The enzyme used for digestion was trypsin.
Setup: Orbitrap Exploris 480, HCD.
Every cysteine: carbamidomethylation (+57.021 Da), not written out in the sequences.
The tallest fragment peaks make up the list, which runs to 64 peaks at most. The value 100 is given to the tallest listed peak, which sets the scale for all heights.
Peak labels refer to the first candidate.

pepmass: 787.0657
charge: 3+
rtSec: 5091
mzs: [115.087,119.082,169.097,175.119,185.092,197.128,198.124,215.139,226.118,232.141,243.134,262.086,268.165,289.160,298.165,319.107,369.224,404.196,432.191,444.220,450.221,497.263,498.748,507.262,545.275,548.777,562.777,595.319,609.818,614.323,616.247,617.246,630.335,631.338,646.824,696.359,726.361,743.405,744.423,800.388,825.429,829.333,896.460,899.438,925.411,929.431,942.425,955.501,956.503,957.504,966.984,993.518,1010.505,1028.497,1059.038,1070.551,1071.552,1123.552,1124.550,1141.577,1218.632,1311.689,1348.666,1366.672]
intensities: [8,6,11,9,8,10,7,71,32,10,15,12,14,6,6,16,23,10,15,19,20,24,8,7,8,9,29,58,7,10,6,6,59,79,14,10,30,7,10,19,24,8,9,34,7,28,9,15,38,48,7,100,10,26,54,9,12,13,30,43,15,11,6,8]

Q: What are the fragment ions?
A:
  169.097 int. PA
  175.119 y1
  185.092 int. PS
  198.124 int. QP-28
  215.139 a2
  226.118 int. QP
  243.134 b2
  268.165 int. PAV
  289.160 y5-18^2
  298.165 y5^2
  369.224 y3
  497.263 y9^2
  562.777 b10-17^2
  595.319 y5
  609.818 y11^2
  726.361 y6
  825.429 y7
  896.460 y8
  966.984 y17^2
  993.518 y9
  1010.505 y18^2
  1059.038 y19^2
  1123.552 b10-18
  1218.632 y11
  1348.666 b12-18
  1366.672 b12

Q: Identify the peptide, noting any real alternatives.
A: EIPSGFRQPEPQPAVMPEPPR
Certainty: secure

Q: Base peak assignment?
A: Assignment for m/z 993.518: y9, i.e. the last 9 residues (PAVMPEPPR), charge 1+.

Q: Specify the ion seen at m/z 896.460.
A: The peak at m/z 896.460 is y8: the last 8 residues (AVMPEPPR), charge 1+.